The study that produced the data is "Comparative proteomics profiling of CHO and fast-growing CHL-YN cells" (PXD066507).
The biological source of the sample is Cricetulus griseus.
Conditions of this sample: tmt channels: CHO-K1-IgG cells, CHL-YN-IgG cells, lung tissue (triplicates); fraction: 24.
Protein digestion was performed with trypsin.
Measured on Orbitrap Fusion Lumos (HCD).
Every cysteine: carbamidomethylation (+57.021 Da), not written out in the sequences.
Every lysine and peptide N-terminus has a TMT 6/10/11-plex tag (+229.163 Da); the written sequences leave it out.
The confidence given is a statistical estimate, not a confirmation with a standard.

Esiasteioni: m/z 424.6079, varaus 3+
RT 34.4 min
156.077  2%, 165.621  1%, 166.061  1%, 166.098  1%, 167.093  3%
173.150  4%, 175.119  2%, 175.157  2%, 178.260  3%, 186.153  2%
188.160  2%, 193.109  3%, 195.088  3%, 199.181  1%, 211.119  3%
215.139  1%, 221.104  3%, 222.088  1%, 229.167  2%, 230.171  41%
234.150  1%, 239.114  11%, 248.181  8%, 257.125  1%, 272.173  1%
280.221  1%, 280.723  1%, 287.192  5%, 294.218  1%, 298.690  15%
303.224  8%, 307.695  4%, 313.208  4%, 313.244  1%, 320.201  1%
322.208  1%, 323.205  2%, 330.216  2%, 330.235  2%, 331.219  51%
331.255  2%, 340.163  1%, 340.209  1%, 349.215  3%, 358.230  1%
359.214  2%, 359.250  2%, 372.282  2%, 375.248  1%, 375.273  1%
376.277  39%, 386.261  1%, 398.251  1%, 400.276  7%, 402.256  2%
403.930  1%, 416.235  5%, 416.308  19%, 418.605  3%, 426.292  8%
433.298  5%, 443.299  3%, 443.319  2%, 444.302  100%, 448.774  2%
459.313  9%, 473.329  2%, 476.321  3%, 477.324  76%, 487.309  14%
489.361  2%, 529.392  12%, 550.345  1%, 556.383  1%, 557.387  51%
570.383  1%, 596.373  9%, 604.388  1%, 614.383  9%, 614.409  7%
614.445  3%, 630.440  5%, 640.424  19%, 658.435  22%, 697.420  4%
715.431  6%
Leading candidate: TLITHTK
Assignment confidence: 99%
Theoretical neutral mass: 1270.8015 Da
Precursor mass error: +0.3 ppm
Matched intensity: 79%
Bonds covered: 6 of 6
Measured neutral mass: 1270.802 Da
Residues the ladder does not order: none
Peak annotations:
mz,ion
211.12,int TH-CO
215.14,int IT
221.10,int TH-H2O
230.17,intact tag
239.11,int TH
298.69,y3-H2O²⁺
303.22,a1
307.70,y3²⁺
331.22,b1
340.16,int THT
349.22,y4-H2O²⁺
359.25,y1-NH3
376.28,y1
398.25,b5²⁺
416.31,a2
418.61,precursor-H2O³⁺
426.29,b2-H2O
444.30,b2
448.77,b6²⁺
459.31,y2-H2O
477.32,y2
529.39,a3
557.39,b3
596.37,y3-H2O
614.38,y3
630.44,a4
640.42,b4-H2O
658.44,b4
697.42,y4-H2O
715.43,y4